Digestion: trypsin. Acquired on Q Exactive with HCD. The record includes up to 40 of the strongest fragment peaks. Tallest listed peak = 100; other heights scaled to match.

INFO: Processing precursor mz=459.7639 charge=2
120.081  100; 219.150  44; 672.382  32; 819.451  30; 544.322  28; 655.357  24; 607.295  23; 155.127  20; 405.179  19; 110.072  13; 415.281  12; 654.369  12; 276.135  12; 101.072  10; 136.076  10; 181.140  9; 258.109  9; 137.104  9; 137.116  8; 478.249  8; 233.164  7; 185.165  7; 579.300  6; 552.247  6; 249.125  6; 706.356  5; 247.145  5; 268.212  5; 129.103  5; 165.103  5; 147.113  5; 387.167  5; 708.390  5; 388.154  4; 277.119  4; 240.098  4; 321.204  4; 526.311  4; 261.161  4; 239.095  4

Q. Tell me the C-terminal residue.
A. Lysine (K).

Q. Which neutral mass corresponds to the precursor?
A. 917.513 Da, the result of (m/z minus 1.00728) times 2.

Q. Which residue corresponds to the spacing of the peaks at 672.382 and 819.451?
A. A residue mass of 147.068, that of phenylalanine (F), matches the observed gap of 147.069.

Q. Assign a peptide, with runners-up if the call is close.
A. VFQEFIK(+8)
Estimated confidence: firm

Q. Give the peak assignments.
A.
155.127 → y1
268.212 → y2
415.281 → y3
544.322 → y4
672.382 → y5
819.451 → y6
247.145 → b2
137.116 → y1-18
526.311 → y4-18
654.369 → y5-18
655.357 → y5-17
219.150 → a2
233.164 → FI-28 internal
240.098 → QE-18 internal
249.125 → EF-28 internal
258.109 → QE internal
261.161 → FI internal
276.135 → FQ internal
277.119 → EF internal
387.167 → FQE-18 internal
405.179 → FQE internal
552.247 → FQEF internal
101.072 → Q immonium
120.081 → F immonium

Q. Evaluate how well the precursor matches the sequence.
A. Computed m/z 459.7624, giving +3.3 ppm error.

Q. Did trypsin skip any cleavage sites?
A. No.